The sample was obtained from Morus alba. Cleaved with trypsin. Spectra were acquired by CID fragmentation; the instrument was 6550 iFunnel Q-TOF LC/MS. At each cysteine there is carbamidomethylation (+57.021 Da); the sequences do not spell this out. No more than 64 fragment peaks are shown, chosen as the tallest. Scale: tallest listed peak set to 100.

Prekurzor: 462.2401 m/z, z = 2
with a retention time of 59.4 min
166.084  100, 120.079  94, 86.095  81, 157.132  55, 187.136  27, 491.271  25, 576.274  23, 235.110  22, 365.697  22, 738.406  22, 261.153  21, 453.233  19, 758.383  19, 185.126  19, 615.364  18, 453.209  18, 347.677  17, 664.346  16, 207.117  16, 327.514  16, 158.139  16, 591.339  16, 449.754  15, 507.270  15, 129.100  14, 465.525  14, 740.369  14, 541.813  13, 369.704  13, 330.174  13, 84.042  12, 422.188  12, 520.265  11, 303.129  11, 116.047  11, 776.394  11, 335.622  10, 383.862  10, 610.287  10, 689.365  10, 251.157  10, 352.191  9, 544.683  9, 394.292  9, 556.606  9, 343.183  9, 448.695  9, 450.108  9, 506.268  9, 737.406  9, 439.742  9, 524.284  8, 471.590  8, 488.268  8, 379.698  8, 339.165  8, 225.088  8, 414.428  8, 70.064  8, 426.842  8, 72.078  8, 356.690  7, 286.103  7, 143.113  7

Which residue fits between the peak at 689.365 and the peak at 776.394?
Between the peaks lies a gap of 87.029, matching serine (S), for which the residue mass is 87.032.

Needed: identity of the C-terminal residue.
F = phenylalanine.

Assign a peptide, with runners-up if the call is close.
{"FSLSHSVF": 0.90}

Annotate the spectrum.
166.084 (y1), 352.191 (y3), 576.274 (y5), 689.365 (y6), 776.394 (y7), 235.110 (b2), 758.383 (b7), 379.698 (b7(2+)), 740.369 (b7-18), 453.233 (precursor-18(2+)), 72.078 (imm(V)), 86.095 (imm(L/I)), 120.079 (imm(F))

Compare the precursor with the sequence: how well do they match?
That is an error of +11.7 ppm, since the calculated m/z is 462.2347.

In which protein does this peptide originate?
Mitochondrial import receptor subunit TOM40-1-like protein (L484_021734, W9RWE4, Morus notabilis), residues 61 to 68.

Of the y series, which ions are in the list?
y1, y3, y5, y6 and y7.

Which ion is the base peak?
Peak at m/z 166.084, assigned y1: the last residue (F), charge 1+.